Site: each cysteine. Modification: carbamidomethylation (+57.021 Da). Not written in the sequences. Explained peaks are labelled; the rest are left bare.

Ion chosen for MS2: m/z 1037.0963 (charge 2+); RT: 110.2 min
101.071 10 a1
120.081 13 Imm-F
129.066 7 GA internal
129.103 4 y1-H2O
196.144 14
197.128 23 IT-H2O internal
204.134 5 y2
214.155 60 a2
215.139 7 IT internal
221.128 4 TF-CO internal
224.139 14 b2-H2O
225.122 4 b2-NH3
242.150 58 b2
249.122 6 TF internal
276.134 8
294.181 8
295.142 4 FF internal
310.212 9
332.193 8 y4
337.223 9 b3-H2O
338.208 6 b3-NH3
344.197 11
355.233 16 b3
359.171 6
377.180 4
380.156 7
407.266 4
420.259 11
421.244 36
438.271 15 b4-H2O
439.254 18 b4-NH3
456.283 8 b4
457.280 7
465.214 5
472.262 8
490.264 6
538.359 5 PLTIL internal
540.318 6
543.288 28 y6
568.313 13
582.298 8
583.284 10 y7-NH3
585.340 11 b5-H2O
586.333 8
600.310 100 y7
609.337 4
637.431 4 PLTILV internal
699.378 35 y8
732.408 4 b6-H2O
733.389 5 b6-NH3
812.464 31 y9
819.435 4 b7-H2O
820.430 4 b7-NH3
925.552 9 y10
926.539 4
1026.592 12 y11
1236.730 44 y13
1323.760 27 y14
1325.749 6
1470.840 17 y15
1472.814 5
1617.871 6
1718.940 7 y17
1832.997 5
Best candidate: QIITFFSPLTILVGPNGAGK (0.99)
Mods: none
Theoretical neutral mass: 2072.1670 Da
Mass error: +5.3 ppm
Matched intensity: 76%
Source protein: DNA repair protein RAD50 (RAD50, Q92878)
Protein positions: 23-42
Measured neutral mass: 2072.178 Da

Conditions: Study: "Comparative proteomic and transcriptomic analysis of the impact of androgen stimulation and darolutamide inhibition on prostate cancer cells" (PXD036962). The sample was obtained from Homo sapiens. Recorded for this sample: strain: VCaP; material: prostate cancer cell line. Proteins were proteolysed with trypsin. Setup: Q Exactive Plus, HCD.